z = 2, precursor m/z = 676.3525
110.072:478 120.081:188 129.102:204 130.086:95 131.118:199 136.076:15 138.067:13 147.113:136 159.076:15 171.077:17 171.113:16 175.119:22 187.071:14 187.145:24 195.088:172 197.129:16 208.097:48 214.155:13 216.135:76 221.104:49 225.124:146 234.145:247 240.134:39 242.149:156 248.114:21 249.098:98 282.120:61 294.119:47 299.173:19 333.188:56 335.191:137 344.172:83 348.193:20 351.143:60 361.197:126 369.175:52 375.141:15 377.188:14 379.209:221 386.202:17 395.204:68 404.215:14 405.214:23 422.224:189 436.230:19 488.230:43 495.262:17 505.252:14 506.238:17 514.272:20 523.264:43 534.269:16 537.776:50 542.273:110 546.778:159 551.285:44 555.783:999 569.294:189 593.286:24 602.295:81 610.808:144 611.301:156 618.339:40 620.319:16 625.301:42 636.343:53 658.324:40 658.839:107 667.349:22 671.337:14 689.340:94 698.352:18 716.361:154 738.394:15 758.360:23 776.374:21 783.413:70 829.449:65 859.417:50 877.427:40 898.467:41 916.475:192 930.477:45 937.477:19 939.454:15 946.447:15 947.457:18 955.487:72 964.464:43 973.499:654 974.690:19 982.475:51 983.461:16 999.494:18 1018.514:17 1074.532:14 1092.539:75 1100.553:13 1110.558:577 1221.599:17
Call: LQHGSLFFSTSK
Match confidence: firm
Modifications: none | Elemental formula: C62H94N16O18 | Calculated monoisotopic mass: 1350.6932 Da | Matched intensity: 77% | Bonds covered: 10 of 11 | Organism: Homo sapiens | Precursor neutral mass: 1350.690 Da
Marked peaks: y(1)+ +K (147.11), y(2)+ +S (234.15), y(3)+ +T (335.19), y(4)+ +S (422.22), y(5)+ +F (569.29), y(6)+ +F (716.36), y(7)+ +L (829.45), y(8)+ +S (916.48), y(9)+ +G (973.50), y(10)+ +H (1110.56), y(10)++ (555.78), b(2)+ +LQ (242.15), b(3)+ +H (379.21), b(4)+ +G (436.23), b(5)+ +S (523.26), b(6)+ +L (636.34), b(7)+ +F (783.41), b(8)+ +F (930.48), y(1)-H2O+ (129.10), y(1)-NH3+ (130.09), y(2)-H2O+ (216.14), y(4)-H2O+ (404.22), y(5)-H2O+ (551.29), y(6)-H2O+ (698.35), y(8)-H2O+ (898.47), y(9)-H2O+ (955.49), y(10)-H2O+ (1092.54), y(10)-H2O++ (546.78), y(11)-NH3+ (1221.60), y(11)-H2O++ (610.81), y(11)-NH3++ (611.30), b(2)-NH3+ (225.12), b(3)-H2O+ (361.20), b(5)-H2O+ (505.25), b(5)-NH3+ (506.24), b(6)-H2O+ (618.34), b(9)-H2O+ (999.49), b(10)-H2O+ (1100.55), a(2)+ (214.16), prec-H2O++ (667.35), internal HG (195.09), internal HGS (282.12), internal SLF (348.19), internal HGSL (395.20), internal GSLF (405.21), internal SLFF (495.26), imm. H (110.07), imm. F (120.08)

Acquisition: Sample origin: Homo sapiens. Ions fragmented via HCD.